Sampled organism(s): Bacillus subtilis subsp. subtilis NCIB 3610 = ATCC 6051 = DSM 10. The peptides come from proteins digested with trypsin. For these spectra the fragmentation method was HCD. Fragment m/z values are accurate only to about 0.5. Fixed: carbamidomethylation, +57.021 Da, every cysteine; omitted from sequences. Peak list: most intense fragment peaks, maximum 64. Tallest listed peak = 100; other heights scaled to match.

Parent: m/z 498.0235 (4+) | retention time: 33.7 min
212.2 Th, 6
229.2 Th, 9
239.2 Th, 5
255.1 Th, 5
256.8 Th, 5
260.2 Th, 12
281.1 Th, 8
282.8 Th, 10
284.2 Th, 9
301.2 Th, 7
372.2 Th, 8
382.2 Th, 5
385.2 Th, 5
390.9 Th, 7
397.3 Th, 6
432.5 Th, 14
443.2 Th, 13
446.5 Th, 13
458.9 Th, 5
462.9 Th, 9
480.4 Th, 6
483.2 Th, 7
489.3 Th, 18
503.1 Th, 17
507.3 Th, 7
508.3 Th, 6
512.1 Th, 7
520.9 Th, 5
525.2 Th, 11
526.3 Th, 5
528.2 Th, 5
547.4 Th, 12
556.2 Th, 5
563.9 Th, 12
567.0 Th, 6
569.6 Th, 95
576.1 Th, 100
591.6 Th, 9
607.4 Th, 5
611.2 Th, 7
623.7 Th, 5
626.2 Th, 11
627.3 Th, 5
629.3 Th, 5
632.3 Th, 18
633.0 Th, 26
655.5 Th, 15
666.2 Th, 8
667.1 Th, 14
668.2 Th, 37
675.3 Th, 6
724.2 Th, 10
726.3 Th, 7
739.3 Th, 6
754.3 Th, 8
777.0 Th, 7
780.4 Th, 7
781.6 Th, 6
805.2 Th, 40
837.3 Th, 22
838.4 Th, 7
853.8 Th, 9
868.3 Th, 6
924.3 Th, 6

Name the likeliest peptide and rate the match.
* VALPGGCAIGSRPIDQHLK	99%

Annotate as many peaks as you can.
y2 (260.2); y3 (397.3); y4 (525.2); y9^2 (547.4); y10^2 (576.1); y11^2 (632.3); y12^2 (668.2); y15^2 (805.2); y16^2 (853.8); y16^3 (569.6); b3 (284.2); b7 (655.5); b8 (726.3); y4-H2O (507.3); y4 M+1 (526.3)

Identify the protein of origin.
UDP-N-acetylglucosamine 1-carboxyvinyltransferase 1 (murAA, P70965), residues 111 to 129.

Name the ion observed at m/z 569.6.
That peak, m/z 569.6, is y16^3: the last 16 residues (PGGCAIGSRPIDQHLK), charge 3+.

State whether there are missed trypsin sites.
No, none.

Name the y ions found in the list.
y2, y3, y4, y9, y10, y11, y12, y15 and y16.